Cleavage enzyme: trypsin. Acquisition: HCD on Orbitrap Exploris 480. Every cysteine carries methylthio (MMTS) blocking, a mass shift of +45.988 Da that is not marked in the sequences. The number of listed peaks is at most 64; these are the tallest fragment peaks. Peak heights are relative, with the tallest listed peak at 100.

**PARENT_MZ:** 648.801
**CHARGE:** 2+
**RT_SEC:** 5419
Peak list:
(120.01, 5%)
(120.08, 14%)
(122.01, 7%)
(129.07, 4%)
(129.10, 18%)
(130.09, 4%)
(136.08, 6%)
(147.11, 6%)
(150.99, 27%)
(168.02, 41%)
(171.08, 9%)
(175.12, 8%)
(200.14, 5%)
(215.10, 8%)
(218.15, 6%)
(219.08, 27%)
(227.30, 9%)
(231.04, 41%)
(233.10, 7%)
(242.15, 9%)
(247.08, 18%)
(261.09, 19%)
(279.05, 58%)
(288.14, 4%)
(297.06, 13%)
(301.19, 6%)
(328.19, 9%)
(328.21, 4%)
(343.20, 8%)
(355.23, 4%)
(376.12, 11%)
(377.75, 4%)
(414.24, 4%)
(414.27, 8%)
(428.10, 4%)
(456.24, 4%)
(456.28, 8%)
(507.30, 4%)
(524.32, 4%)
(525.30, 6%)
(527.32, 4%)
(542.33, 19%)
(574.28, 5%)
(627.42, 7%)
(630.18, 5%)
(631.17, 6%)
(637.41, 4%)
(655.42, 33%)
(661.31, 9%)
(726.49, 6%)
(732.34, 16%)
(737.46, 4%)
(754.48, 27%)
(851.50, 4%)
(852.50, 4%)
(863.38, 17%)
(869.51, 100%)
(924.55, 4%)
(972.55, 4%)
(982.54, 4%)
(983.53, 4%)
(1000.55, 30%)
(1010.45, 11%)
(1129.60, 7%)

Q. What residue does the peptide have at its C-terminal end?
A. It is cysteine (C).

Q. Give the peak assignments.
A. y1 = 168.02, b2 = 200.14, internal VD = 215.10, internal DM-CO = 219.08, internal ME-CO = 233.10, internal LQ = 242.15, internal DM = 247.08, internal ME = 261.09, y2-H2O = 279.05, y2 = 297.06, b3 = 301.19, internal LVD = 328.19, b6^2 = 328.21, internal TLQ = 343.20, internal LQL = 355.23, internal DME = 376.12, b7^2 = 377.75, internal ATLQ = 414.24, b4 = 414.27, y3 = 428.10, internal QLVD = 456.24, internal TLQL = 456.28, b5-H2O = 524.32, b5-NH3 = 525.30, b5 = 542.33, a6 = 627.42, b6-H2O = 637.41, b6 = 655.42, a7 = 726.49, b7-NH3 = 737.46, b7 = 754.48, b8-H2O = 851.50, b8 = 869.51, a9 = 972.55, b9-H2O = 982.54, b9-NH3 = 983.53, b9 = 1000.55, b10 = 1129.60

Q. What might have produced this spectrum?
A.
  KATLQLVDMEC [0.99]

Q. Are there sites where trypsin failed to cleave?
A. 1, C-terminal to K1.

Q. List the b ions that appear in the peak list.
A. b2, b3, b4, b5, b6, b7, b8, b9 and b10.